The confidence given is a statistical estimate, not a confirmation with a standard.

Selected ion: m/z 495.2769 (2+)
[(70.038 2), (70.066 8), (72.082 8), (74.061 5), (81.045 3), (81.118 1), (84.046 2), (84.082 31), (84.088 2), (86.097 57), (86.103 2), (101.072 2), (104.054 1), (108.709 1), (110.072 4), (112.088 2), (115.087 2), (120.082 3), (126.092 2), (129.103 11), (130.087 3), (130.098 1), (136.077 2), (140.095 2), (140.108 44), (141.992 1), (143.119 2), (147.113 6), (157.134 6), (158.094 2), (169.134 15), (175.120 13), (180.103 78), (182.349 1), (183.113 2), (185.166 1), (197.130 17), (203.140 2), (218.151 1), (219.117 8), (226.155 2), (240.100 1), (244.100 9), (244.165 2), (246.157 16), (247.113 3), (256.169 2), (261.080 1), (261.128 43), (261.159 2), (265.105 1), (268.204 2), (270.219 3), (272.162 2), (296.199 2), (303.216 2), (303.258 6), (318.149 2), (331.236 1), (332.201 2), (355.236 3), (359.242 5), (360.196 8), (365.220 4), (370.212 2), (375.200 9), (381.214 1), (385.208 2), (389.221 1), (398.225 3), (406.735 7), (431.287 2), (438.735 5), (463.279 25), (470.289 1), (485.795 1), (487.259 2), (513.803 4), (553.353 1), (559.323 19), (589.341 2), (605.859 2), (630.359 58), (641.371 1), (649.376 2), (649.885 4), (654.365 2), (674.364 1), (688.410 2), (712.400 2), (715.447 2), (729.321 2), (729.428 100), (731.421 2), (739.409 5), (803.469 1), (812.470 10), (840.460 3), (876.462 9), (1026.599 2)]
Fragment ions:
* 175.120 = y1
* 246.157 = y2
* 375.200 = y3
* 559.323 = y4
* 630.359 = y5
* 729.428 = y6
* 365.220 = y6²⁺
* 876.462 = y7
* 438.735 = y7²⁺
* 261.128 = b2
* 360.196 = b3
* 158.094 = y1-NH3
* 712.400 = y6-NH3
* 812.470 = y7-CH4SO
* 406.735 = y7-CH4SO²⁺
* 197.130 = b2-CH4SO
* 296.199 = b3-CH4SO
* 332.201 = a3
* 463.279 = p-CH4SO²⁺
* 219.117 = int(M[Oxidation]V-CO)
* 247.113 = int(M[Oxidation]V)
* 256.169 = int(AK[Propionyl])
* 318.149 = int(M[Oxidation]VA)
* 355.236 = int(VAK[Propionyl])
* 385.208 = int(AK[Propionyl]E)
* 72.082 = imm(V)
* 84.046 = imm(E-H2O)
* 86.097 = imm(L/I)
* 104.054 = imm(M)
* 112.088 = imm(R-NH3)
First choice: LM[Oxidation]VAK[Propionyl]EAR (90%)
Mods: oxidation on M2 and propionylation on K5
Elemental formula: C42H76N12O13S
Theoretical neutral mass: 988.5376 Da
Mass error: +1.7 ppm
Bond coverage: 7 of 7
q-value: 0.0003
Protein match: Signal recognition particle 9 kDa protein (SRP9, P49458)
Protein positions: 72-79
Neutral mass: 988.539 Da
Residues the ladder does not order: none

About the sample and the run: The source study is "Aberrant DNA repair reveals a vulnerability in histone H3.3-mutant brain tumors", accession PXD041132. The sample derives from Homo sapiens. Recorded for this sample: strain: U2OS; material: cells (histone gel bands from total extract). The enzyme used for digestion was trypsin. Data were collected with HCD fragmentation on Q Exactive HF.